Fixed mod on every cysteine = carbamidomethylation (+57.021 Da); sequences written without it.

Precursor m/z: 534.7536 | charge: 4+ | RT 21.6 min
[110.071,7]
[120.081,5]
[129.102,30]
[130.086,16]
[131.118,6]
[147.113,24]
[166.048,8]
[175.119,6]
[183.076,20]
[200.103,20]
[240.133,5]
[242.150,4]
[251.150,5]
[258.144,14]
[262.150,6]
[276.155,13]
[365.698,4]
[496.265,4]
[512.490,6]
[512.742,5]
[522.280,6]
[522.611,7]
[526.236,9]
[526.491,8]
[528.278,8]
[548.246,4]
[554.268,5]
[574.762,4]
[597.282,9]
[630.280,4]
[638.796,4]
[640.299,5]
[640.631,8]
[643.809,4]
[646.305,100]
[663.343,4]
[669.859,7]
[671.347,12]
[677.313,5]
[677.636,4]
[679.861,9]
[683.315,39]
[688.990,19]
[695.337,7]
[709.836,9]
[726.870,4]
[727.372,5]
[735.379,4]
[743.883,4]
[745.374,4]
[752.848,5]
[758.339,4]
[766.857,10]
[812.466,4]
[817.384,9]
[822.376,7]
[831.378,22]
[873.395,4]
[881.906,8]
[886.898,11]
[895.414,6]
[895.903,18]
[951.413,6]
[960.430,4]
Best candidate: AQFERDLQTRDEQNEEK (0.99)
Modified residues: none
Molecular formula: C87H138N28O35
Theoretical neutral mass: 2134.9879 Da
Error: -1.2 ppm
Share of listed intensity explained: 51%
Bond coverage: 10 of 16
Measured neutral mass: 2134.985 Da
Stretches of unproven order: T9-E15
Fragment assignments:
[110.071,7] (?)
[120.081,5] (F immonium)
[129.102,30] (y1-H2O)
[130.086,16] (y1-NH3)
[131.118,6] (?)
[147.113,24] (y1)
[166.048,8] (?)
[175.119,6] (?)
[183.076,20] (b2-NH3)
[200.103,20] (b2)
[240.133,5] (?)
[242.150,4] (internal-LQ)
[251.150,5] (?)
[258.144,14] (y2-H2O)
[262.150,6] (?)
[276.155,13] (y2)
[365.698,4] (?)
[496.265,4] (?)
[512.490,6] (?)
[512.742,5] (?)
[522.280,6] (?)
[522.611,7] (?)
[526.236,9] (?)
[526.491,8] (?)
[528.278,8] (?)
[548.246,4] (internal-FERD)
[554.268,5] (y13³⁺)
[574.762,4] (y9²⁺)
[597.282,9] (y14³⁺)
[630.280,4] (y5-NH3)
[638.796,4] (y10²⁺)
[640.299,5] (?)
[640.631,8] (?)
[643.809,4] (?)
[646.305,100] (y15³⁺)
[663.343,4] (?)
[669.859,7] (?)
[671.347,12] (?)
[677.313,5] (?)
[677.636,4] (?)
[679.861,9] (?)
[683.315,39] (?)
[688.990,19] (y16³⁺)
[695.337,7] (y11²⁺)
[709.836,9] (?)
[726.870,4] (?)
[727.372,5] (?)
[735.379,4] (?)
[743.883,4] (?)
[745.374,4] (?)
[752.848,5] (y12²⁺)
[758.339,4] (y6-H2O)
[766.857,10] (?)
[812.466,4] (?)
[817.384,9] (?)
[822.376,7] (?)
[831.378,22] (?)
[873.395,4] (?)
[881.906,8] (?)
[886.898,11] (y14-NH3²⁺)
[895.414,6] (y14²⁺)
[895.903,18] (?)
[951.413,6] (?)
[960.430,4] (?)

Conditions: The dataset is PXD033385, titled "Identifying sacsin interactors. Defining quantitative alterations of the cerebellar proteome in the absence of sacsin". Species in the dataset: Homo sapiens and Mus musculus. Recorded for this sample: strain: C57BL/6; material: cerebellum; genotype: wild type; extract: whole tissue lysate (8 M urea); method: Orbitrap Exploris 480. Proteins were subjected to digestion with trypsin. For these spectra the fragmentation method was HCD.